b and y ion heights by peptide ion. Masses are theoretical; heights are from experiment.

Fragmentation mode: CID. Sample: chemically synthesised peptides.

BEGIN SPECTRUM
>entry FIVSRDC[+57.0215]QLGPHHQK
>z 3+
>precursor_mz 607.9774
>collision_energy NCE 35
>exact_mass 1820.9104
peak_mz   Abund     annotation
261.160   0.07      b2+
275.148   0.03      y4++
275.171   0.03      y2+
302.184   0.01      b5++
323.675   0.02      y5++
352.185   0.03      y6++
360.228   0.01      b3+
412.230   0.05      y3+
447.260   0.01      b4+
472.757   0.01      y8++
503.742   0.04      b8++
549.289   0.02      y4+
552.772   0.11      y9++
560.284   0.03      b9++
588.795   0.02      b10++
603.361   0.03      b5+
610.285   0.01      y10++
637.322   0.01      b11++
646.342   0.09      y5+
688.336   0.02      y11++
703.363   0.12      y6+
705.851   0.09      b12++
718.388   0.09      b6+
731.852   0.16      y12++
774.380   0.24      b13++
781.386   1.00      y13++
816.448   0.05      y7+
838.410   0.24      b14++
878.419   0.01      b7+
944.506   0.01      y8+
1006.477  0.04      b8+
1104.537  0.01      y9+
1119.562  0.02      b9+
1176.583  0.02      b10+
1219.564  0.01      y10+
1410.695  0.01      b12+
END SPECTRUM

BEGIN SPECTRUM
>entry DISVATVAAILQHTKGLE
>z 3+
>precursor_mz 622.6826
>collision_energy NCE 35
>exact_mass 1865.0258
peak_mz   Abund     annotation
229.118   0.20      b2+
261.145   0.01      y2+
274.158   0.01      y5++
316.150   0.05      b3+
318.166   0.01      y3+
342.687   0.01      y6++
406.717   0.01      y7++
415.219   0.03      b4+
446.261   0.01      y4+
463.259   0.02      y8++
486.256   0.05      b5+
519.801   0.03      y9++
547.309   0.04      y5+
555.319   0.07      y10++
587.304   0.02      b6+
590.838   0.09      y11++
640.372   0.10      y12++
684.367   0.01      y6+
686.372   0.01      b7+
690.896   0.31      y13++
726.414   1.00      y14++
757.409   0.01      b8+
775.949   0.37      y15++
803.452   0.01      b16++
812.426   0.01      y7+
828.446   0.01      b9+
859.994   0.01      b17++
876.007   0.01      y17++
925.510   0.01      y8+
941.530   0.01      b10+
1038.594  0.01      y9+
1054.614  0.01      b11+
1109.631  0.01      y10+
1180.668  0.01      y11+
1182.673  0.01      b12+
1420.779  0.01      b14+
END SPECTRUM

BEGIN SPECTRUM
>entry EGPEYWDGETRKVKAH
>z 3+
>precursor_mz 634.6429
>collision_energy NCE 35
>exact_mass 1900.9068
peak_mz   Abund     annotation
187.071   0.01      b2+
227.114   0.08      y2+
284.124   0.01      b3+
291.690   0.01      y5++
355.209   0.01      y3+
369.740   0.01      y6++
413.167   0.01      b4+
420.264   0.07      y7++
454.277   0.02      y4+
484.785   0.01      y8++
513.296   0.32      y9++
570.810   0.16      y10++
576.230   0.02      b5+
582.372   0.02      y5+
660.778   0.01      b11++
663.849   1.00      y11++
745.381   0.59      y12++
762.309   0.01      b6+
774.360   0.01      b13++
809.902   0.05      y13++
838.407   0.01      b14++
839.521   0.01      y7+
858.429   0.05      y14++
873.926   0.40      b15++
877.336   0.02      b7+
934.358   0.01      b8+
968.564   0.01      y8+
1025.585  0.01      y9+
1063.400  0.01      b9+
1164.448  0.01      b10+
1320.549  0.01      b11+
1489.755  0.01      y12+
END SPECTRUM

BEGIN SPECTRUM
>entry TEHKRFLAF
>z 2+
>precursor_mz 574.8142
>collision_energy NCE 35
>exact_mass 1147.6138
peak_mz   Abund     annotation
166.086   0.02      y1+
231.098   0.02      b2+
237.123   0.04      y2+
350.207   0.03      y3+
368.156   0.07      b3+
391.240   0.04      y6++
400.214   0.02      b6++
456.756   0.31      b7++
459.769   1.00      y7++
492.275   0.69      b8++
496.251   0.03      b4+
497.276   0.04      y4+
524.290   0.02      y8++
652.353   0.04      b5+
653.377   0.14      y5+
781.472   0.16      y6+
799.421   0.02      b6+
912.505   0.04      b7+
918.531   0.07      y7+
983.542   0.02      b8+
END SPECTRUM

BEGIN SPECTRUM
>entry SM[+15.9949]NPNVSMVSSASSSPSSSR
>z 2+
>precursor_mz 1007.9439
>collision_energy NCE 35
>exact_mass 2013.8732
peak_mz   Abund     annotation
349.118   0.05      b3+
349.183   0.05      y3+
436.215   0.02      y4+
476.720   0.01      y10++
533.268   0.41      y5+
560.213   0.05      b5+
620.300   0.41      y6+
635.291   0.01      y13++
659.282   0.29      b6+
707.332   0.16      y7+
728.341   0.05      y15++
746.314   0.05      b7+
785.362   0.02      y16++
794.364   0.52      y8+
833.889   0.18      y17++
865.401   0.24      y9+
877.354   0.13      b8+
890.910   0.27      y18++
952.433   0.23      y10+
964.428   0.03      y19++
976.423   0.59      b9+
1039.465  0.96      y11+
1063.455  0.07      b10+
1138.533  0.46      y12+
1150.487  0.07      b11+
1221.524  0.21      b12+
1269.574  0.21      y13+
1308.556  0.10      b13+
1356.606  1.00      y14+
1395.588  0.13      b14+
1455.674  0.15      y15+
1482.620  0.16      b15+
1569.717  0.04      y16+
1666.705  0.35      b17+
1666.770  0.35      y17+
1753.737  0.04      b18+
1780.813  0.05      y18+
1840.769  0.02      b19+
END SPECTRUM

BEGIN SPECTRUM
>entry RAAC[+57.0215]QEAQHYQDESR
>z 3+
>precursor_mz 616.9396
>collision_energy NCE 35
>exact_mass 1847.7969
peak_mz   Abund     annotation
175.119   0.01      y1+
196.100   0.01      y3++
228.146   0.01      b2+
262.151   0.38      y2+
294.140   0.02      b5++
299.183   0.03      b3+
358.661   0.05      b6++
391.194   0.35      y3+
394.179   0.04      b7++
399.175   0.03      y6++
458.209   0.01      b8++
459.213   0.11      b4+
467.704   0.50      y7++
506.221   0.13      y4+
526.738   0.44      b9++
567.252   0.27      y9++
587.272   0.11      b5+
608.270   0.92      b10++
634.279   0.36      y5+
672.299   0.16      b11++
695.803   0.01      y11++
716.314   0.39      b6+
729.813   1.00      b12++
775.818   0.01      y12++
787.352   0.28      b7+
794.334   0.90      b13++
797.342   0.75      y6+
811.337   0.05      y13++
837.850   0.04      b14++
846.855   0.04      y14++
915.410   0.58      b8+
934.401   0.39      y7+
1052.469  0.07      b9+
1062.460  0.05      y8+
1133.497  0.03      y9+
1215.532  0.01      b10+
1262.540  0.01      y10+
1343.591  0.01      b11+
1390.598  0.01      y11+
END SPECTRUM

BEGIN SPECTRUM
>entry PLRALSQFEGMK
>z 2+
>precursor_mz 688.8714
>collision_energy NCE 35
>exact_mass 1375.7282
peak_mz   Abund     annotation
211.144   0.02      b2+
278.153   0.09      y2+
319.703   0.01      b6++
335.175   0.57      y3+
367.245   0.15      b3+
370.176   0.02      y6++
383.732   0.02      b7++
438.282   0.08      b4+
457.266   0.05      b8++
464.217   0.16      y4+
470.234   0.02      y8++
505.752   0.01      y9++
521.788   0.07      b9++
550.298   0.40      b10++
551.366   0.42      b5+
611.286   0.27      y5+
615.819   0.07      b11++
638.398   0.13      b6+
640.345   0.07      y11++
739.344   0.09      y6+
766.457   0.42      b7+
826.376   0.28      y7+
913.525   0.29      b8+
939.460   0.08      y8+
1010.498  0.23      y9+
1042.568  1.00      b9+
1099.589  0.42      b10+
1166.599  0.03      y10+
1230.630  0.55      b11+
1279.683  0.01      y11+
END SPECTRUM

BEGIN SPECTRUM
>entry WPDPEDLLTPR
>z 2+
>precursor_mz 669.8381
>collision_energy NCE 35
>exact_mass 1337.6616
peak_mz   Abund     annotation
272.172   0.21      y2+
284.139   0.04      b2+
300.197   0.01      y5++
373.219   0.34      y3+
399.166   0.19      b3+
422.232   0.01      y7++
470.759   0.22      y8++
486.303   0.20      y4+
496.219   0.01      b4+
528.272   0.07      y9++
576.798   0.33      y10++
599.388   0.35      y5+
625.262   0.05      b5+
714.414   0.13      y6+
740.289   0.16      b6+
843.457   0.05      y7+
853.373   0.02      b7+
940.510   1.00      y8+
966.457   0.04      b8+
1055.537  0.30      y9+
1067.504  0.03      b9+
1152.589  0.24      y10+
1164.557  0.01      b10+
END SPECTRUM

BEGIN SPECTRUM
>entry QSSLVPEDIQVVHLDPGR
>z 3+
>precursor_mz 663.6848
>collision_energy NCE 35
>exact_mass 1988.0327
peak_mz   Abund     annotation
216.098   0.01      b2+
232.140   0.01      y2+
279.156   0.01      y5++
303.130   0.01      b3+
329.193   0.24      y3+
347.685   0.01      y6++
397.219   0.01      y7++
416.214   0.01      b4+
444.220   0.01      y4+
446.754   0.01      y8++
510.783   0.01      y9++
515.282   0.04      b5+
557.304   0.01      y5+
567.325   0.03      y10++
624.838   0.01      y11++
689.360   0.01      y12++
694.363   0.02      y6+
716.875   0.01      b13++
737.886   1.00      y13++
741.378   0.01      b7+
773.417   0.01      b14++
787.420   0.08      y14++
793.432   0.01      y7+
830.931   0.08      b15++
843.962   0.03      y15++
856.405   0.01      b8+
879.457   0.01      b16++
887.478   0.09      y16++
892.500   0.01      y8+
930.994   0.01      y17++
969.489   0.01      b9+
1020.559  0.01      y9+
1097.547  0.01      b10+
1133.643  0.01      y10+
1295.684  0.01      b12+
END SPECTRUM

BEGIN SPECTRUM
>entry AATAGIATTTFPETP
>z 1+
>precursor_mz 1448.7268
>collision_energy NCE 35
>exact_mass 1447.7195
peak_mz   Abund     annotation
443.214   0.04      y4+
485.272   0.01      b6+
556.309   0.06      b7+
590.282   0.05      y5+
657.357   0.10      b8+
691.330   0.02      y6+
758.404   0.05      b9+
792.377   0.04      y7+
859.452   0.08      b10+
893.425   0.15      y8+
964.462   0.04      y9+
1006.520  0.56      b11+
1134.568  0.03      y11+
1205.605  0.01      y12+
1232.616  0.09      b13+
1306.652  0.02      y13+
1333.663  1.00      b14+
1377.690  0.02      y14+
END SPECTRUM

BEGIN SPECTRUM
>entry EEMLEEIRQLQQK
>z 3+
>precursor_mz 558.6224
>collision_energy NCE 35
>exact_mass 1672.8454
peak_mz   Abund     annotation
202.119   0.01      y3++
259.092   0.01      b2+
275.171   0.02      y2+
390.133   0.01      b3+
400.741   0.20      y6++
403.230   0.09      y3+
457.283   0.38      y7++
503.217   0.01      b4+
516.314   0.03      y4+
521.804   0.55      y8++
586.325   1.00      y9++
632.260   0.01      b5+
636.319   0.01      b10++
642.867   0.63      y10++
644.373   0.15      y5+
700.348   0.01      b11++
708.387   0.30      y11++
761.302   0.01      b6+
764.377   0.02      b12++
874.386   0.01      b7+
913.558   0.01      y7+
1030.487  0.01      b8+
1042.600  0.01      y8+
1271.630  0.01      b10+
END SPECTRUM